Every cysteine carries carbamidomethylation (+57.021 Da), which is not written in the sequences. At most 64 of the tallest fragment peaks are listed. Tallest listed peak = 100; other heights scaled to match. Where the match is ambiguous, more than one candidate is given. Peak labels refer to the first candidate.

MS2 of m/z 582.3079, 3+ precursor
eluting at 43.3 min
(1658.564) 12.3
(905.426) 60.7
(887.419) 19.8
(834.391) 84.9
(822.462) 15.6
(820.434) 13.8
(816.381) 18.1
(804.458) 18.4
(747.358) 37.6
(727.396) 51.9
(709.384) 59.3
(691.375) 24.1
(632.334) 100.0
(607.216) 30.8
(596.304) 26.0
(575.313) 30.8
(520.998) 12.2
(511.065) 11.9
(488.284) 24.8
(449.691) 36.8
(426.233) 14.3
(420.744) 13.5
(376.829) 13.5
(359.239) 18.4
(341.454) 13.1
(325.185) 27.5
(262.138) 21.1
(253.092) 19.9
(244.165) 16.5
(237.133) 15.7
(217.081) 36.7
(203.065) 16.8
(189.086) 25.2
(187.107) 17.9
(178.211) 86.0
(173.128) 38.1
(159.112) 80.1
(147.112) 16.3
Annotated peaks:
y3: 359.239
y4: 488.284
y5: 575.313
y6: 632.334
y7: 747.358
y8: 834.391
y9: 905.426
b4: 426.233
b7: 727.396
y8-H2O: 816.381
y9-H2O: 887.419
b6-H2O: 596.304
b7-H2O: 709.384
b8-H2O: 822.462
int VS-CO: 159.112
int VS: 187.107
int ST: 189.086
int SD: 203.065
int SE: 217.081
int PQV: 325.185
Putative peptide: TPQVSTILASDGSEIAR
Match confidence: 99%
Next best: none in contention
Calculated monoisotopic mass: 1743.9003 Da | Backbone bonds with an ion: 9 of 16 | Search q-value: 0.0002

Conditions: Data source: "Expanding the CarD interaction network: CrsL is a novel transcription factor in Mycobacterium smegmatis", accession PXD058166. Source organism: Mycolicibacterium smegmatis. Recorded for this sample: material: cells; genotype: wild type (untagged); time: stationary phase (24 h); medium: Middlebrook 7H9 with 0.2% glycerol and 0.05% Tween 80; extract: anti-FLAG immunoprecipitation eluate. Cleavage enzyme: trypsin. Instrument used: Orbitrap Fusion Lumos. Fragmentation used: HCD.